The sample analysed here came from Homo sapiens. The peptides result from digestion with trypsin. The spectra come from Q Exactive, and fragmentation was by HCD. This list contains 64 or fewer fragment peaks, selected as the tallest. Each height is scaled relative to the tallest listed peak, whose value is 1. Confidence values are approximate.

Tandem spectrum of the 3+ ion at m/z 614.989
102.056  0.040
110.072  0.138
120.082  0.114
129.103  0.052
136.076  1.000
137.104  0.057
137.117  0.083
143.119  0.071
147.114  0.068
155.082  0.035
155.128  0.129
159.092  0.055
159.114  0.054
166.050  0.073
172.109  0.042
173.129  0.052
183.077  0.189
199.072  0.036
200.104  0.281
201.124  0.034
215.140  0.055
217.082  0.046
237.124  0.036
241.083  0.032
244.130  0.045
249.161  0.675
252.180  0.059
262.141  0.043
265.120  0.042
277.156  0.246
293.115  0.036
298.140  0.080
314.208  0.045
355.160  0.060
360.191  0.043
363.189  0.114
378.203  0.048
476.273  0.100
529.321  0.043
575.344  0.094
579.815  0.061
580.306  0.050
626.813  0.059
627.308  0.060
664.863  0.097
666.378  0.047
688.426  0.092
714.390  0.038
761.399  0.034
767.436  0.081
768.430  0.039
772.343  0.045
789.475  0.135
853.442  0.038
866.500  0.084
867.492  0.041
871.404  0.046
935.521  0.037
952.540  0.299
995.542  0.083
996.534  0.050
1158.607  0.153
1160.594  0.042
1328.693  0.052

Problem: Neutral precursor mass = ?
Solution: 1841.945 Da, calculated as (m/z − 1.00728) × 3.

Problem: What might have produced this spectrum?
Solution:
- AQESVGIYEVTHQFVK[+8.0142] (confident, 99%)

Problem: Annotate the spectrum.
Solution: 102.056 -> imm E, 110.072 -> imm H, 120.082 -> imm F, 136.076 -> imm Y, 137.117 -> y1-H2O, 155.128 -> y1, 172.109 -> a2, 173.129 -> int(VT-CO), 183.077 -> b2-NH3, 199.072 -> int(ES-H2O), 200.104 -> b2, 201.124 -> int(VT), 217.082 -> int(ES), 244.130 -> int(SVG), 249.161 -> int(IY-CO), 265.120 -> int(YE-CO), 277.156 -> int(IY), 293.115 -> int(YE), 529.321 -> y4, 579.815 -> y9++, 664.863 -> y11++, 666.378 -> y5, 714.390 -> y12++, 767.436 -> y6, 866.500 -> y7, 995.542 -> y8, 1158.607 -> y9, 1328.693 -> y11

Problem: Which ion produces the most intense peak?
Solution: The peak at m/z 136.076 is imm Y: the immonium ion of tyrosine.

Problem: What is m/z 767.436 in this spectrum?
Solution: m/z 767.436 is labelled y6, which refers to the last 6 residues (THQFVK), charge 1+.